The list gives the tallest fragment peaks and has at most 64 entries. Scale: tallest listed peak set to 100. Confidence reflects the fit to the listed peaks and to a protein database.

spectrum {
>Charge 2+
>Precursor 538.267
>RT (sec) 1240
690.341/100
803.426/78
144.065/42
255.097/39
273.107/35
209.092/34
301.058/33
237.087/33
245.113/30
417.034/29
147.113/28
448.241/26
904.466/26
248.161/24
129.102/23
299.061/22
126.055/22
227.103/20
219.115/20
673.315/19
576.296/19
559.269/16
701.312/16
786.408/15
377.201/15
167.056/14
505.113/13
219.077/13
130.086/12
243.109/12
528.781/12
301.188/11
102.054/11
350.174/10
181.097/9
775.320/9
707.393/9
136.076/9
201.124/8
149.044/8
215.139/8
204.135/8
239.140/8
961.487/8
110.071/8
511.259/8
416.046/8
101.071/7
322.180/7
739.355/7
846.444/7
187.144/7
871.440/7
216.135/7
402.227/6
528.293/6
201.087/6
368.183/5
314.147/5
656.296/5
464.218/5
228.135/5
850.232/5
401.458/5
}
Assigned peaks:
147.113 → y1
248.161 → y2
377.201 → y3
448.241 → y4
576.296 → y5
690.341 → y6
803.426 → y7
904.466 → y8
273.107 → b2
129.102 → y1-H2O
130.086 → y1-NH3
559.269 → y5-NH3
673.315 → y6-NH3
786.408 → y7-NH3
255.097 → b2-H2O
368.183 → b3-H2O
144.065 → a1
245.113 → a2
187.144 → int. TL-CO
201.087 → int. AE
215.139 → int. TL
228.135 → int. LN
243.109 → int. NQ
314.147 → int. NQA
101.071 → immonium Q
102.054 → immonium E
Hits:
- [+42.0106]-ETLNQAETK (secure, 99%)
Molecular formula: C44H74N12O19
Theoretical neutral mass: 1074.5193 Da
Explained intensity: 57%
Bonds covered: 8 of 8
Protein match: Nucleoprotein TPR (TPR, P12270)
Location: 1481-1489
Taxon: Homo sapiens
Residues the ladder does not order: none

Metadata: The biological material was derived from Homo sapiens. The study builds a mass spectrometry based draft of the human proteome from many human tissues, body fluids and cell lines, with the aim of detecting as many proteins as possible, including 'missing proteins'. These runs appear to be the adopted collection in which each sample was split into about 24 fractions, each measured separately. Digestion: trypsin. Note that fragmentation was by HCD.